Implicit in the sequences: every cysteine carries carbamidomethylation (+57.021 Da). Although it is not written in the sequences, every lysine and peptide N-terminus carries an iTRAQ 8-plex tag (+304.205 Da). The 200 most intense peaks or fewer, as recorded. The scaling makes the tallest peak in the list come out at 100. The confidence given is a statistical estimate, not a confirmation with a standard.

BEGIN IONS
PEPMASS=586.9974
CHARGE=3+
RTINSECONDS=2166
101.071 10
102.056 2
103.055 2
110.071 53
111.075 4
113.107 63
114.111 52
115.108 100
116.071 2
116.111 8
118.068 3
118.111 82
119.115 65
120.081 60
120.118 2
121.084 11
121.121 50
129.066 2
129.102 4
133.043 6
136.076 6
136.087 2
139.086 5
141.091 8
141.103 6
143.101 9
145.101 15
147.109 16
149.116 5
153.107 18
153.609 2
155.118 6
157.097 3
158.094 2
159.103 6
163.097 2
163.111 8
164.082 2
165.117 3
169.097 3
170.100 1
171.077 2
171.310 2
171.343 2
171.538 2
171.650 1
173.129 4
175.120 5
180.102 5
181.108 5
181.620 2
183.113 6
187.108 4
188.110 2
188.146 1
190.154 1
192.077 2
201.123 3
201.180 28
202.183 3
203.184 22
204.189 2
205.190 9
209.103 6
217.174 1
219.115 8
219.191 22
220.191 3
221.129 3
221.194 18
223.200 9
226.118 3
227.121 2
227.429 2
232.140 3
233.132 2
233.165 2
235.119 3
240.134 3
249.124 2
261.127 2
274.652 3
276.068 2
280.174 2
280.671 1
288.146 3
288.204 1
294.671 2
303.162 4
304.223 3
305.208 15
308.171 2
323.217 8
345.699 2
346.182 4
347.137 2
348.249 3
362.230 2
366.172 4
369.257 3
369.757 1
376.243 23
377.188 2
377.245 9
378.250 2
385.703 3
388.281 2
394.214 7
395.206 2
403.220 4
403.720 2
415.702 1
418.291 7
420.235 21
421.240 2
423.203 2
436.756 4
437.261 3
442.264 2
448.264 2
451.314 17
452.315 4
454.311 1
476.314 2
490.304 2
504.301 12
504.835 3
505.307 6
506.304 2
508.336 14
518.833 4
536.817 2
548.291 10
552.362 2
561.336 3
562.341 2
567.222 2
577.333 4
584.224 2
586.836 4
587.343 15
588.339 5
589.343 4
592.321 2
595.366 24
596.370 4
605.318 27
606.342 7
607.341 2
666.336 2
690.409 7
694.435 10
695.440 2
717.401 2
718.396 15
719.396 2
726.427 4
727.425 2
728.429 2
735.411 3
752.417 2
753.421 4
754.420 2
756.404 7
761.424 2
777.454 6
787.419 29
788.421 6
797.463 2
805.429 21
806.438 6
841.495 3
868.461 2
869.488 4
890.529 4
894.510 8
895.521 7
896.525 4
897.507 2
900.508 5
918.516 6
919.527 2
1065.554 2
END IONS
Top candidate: DQGLSIM(+15.99)VSGK
Estimated confidence: almost certain
Close rivals: none close
Modifications: oxidation on M7 | Chemical formula: C61[13C]14H131N19[15N]2O24S | Theoretical neutral mass: 1757.9807 Da | Mass error: -5.9 ppm | Explained intensity: 47% | Bond coverage: 10 of 10 | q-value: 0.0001 | Measured neutral mass: 1757.970 Da
Matched peaks: 101.07 [immonium Q] | 113.11 [reporter ion] | 114.11 [reporter ion] | 115.11 [reporter ion] | 116.11 [reporter ion] | 118.11 [reporter ion] | 119.12 [reporter ion] | 120.12 [reporter ion] | 121.12 [reporter ion] | 305.21 [whole tag] | 420.24 [b1] | 421.24 [b1 isotope] | 451.31 [y1] | 452.32 [y1 isotope] | 508.34 [y2] | 548.29 [b2] | 595.37 [y3] | 596.37 [y3 isotope] | 605.32 [b3] | 606.34 [y9++] | 694.44 [y4] | 695.44 [y4 isotope] | 718.40 [b4] | 719.40 [b4 isotope] | 787.42 [b5-H2O] | 788.42 [b5-H2O isotope] | 805.43 [b5] | 806.44 [b5 isotope] | 900.51 [b6-H2O] | 918.52 [b6] | 919.53 [b6 isotope] | 1065.55 [b7]

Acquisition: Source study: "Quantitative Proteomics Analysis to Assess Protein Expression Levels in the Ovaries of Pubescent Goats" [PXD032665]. The sample derives from Capra hircus. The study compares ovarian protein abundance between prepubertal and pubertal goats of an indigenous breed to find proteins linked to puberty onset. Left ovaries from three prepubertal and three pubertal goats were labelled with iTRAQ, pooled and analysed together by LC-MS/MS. Sample conditions: strain: Anhui white goat; material: ovary; itraq mix: prepubertal and pubertal ovaries. The protease used was trypsin. Mass spectrometer used: Q Exactive HF.